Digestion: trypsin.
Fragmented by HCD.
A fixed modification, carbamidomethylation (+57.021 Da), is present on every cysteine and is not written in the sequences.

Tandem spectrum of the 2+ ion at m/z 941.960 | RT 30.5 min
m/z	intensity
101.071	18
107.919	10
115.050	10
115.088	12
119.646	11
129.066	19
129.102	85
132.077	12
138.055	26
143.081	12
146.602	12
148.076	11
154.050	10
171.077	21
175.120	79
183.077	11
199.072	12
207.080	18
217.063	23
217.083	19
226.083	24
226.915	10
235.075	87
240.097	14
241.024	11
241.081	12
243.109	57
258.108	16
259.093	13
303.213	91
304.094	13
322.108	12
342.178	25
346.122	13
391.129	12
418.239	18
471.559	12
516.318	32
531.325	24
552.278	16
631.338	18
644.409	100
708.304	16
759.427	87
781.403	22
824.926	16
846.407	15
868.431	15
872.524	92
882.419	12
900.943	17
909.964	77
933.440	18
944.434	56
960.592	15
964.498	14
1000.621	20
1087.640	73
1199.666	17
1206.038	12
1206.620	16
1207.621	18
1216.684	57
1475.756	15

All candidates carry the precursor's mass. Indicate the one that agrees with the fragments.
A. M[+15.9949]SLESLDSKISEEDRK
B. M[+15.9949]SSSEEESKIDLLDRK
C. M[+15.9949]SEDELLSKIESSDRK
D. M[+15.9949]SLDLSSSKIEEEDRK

Select B (M[+15.9949]SSSEEESKIDLLDRK).

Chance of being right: 0.99
Peak assignments:
129.102: y1-H2O
171.077: b2-CH4SO
199.072: internal SE-H2O
207.080: a2
217.063: b2-H2O
217.083: internal SE
235.075: b2
241.081: internal EE-H2O
258.108: b3-CH4SO
259.093: internal EE
303.213: y2
304.094: b3-H2O
322.108: b3
346.122: internal SEE
391.129: b4-H2O
418.239: y3
531.325: y4
644.409: y5
759.427: y6
781.403: y13^2
824.926: y14^2
868.431: y15^2
872.524: y7
933.440: precursor-NH3^2
1000.621: y8
1087.640: y9
1199.666: y10-NH3
1216.684: y10